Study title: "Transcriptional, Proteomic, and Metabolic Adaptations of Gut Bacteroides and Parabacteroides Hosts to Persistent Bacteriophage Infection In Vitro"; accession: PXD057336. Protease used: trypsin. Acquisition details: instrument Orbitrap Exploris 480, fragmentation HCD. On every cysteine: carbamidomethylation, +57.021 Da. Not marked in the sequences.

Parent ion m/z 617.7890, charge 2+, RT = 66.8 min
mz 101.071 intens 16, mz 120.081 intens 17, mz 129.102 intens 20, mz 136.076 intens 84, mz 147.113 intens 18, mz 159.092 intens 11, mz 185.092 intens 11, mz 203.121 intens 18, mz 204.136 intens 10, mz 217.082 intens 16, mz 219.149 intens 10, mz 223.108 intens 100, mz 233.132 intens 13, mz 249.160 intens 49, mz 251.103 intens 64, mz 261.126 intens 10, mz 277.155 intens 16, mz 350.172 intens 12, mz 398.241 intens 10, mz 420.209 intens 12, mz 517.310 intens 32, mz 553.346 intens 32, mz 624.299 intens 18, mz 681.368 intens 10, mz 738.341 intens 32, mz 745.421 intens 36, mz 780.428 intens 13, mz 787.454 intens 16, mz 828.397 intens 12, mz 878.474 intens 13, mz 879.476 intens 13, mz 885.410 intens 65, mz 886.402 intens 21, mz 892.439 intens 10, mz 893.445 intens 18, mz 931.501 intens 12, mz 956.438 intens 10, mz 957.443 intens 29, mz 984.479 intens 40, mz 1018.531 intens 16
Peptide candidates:
#1 SYVFNGFTDGK, secure
Modified residues: none | Theoretical neutral mass: 1233.5666 Da | Precursor error: -2.6 ppm | Explained intensity: 53% | Cleavages seen: 7 of 10 | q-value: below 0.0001 | Measured neutral mass: 1233.563 Da | Order not fixed by the main ion series: S1-Y2, G6-F7, T8-D9
Labelled peaks:
mz 101.071 intens 16 (unknown), mz 120.081 intens 17 (Imm-F), mz 129.102 intens 20 (y_1-H2O), mz 136.076 intens 84 (Imm-Y), mz 147.113 intens 18 (y_1), mz 159.092 intens 11 (unknown), mz 185.092 intens 11 (unknown), mz 203.121 intens 18 (unknown), mz 204.136 intens 10 (y_2), mz 217.082 intens 16 (int TD), mz 219.149 intens 10 (unknown), mz 223.108 intens 100 (a_2), mz 233.132 intens 13 (unknown), mz 249.160 intens 49 (unknown), mz 251.103 intens 64 (b_2), mz 261.126 intens 10 (unknown), mz 277.155 intens 16 (unknown), mz 350.172 intens 12 (b_3), mz 398.241 intens 10 (unknown), mz 420.209 intens 12 (y_4), mz 517.310 intens 32 (unknown), mz 553.346 intens 32 (unknown), mz 624.299 intens 18 (y_6), mz 681.368 intens 10 (unknown), mz 738.341 intens 32 (y_7), mz 745.421 intens 36 (unknown), mz 780.428 intens 13 (unknown), mz 787.454 intens 16 (unknown), mz 828.397 intens 12 (unknown), mz 878.474 intens 13 (unknown), mz 879.476 intens 13 (unknown), mz 885.410 intens 65 (y_8), mz 886.402 intens 21 (unknown), mz 892.439 intens 10 (unknown), mz 893.445 intens 18 (unknown), mz 931.501 intens 12 (unknown), mz 956.438 intens 10 (unknown), mz 957.443 intens 29 (unknown), mz 984.479 intens 40 (y_9), mz 1018.531 intens 16 (unknown)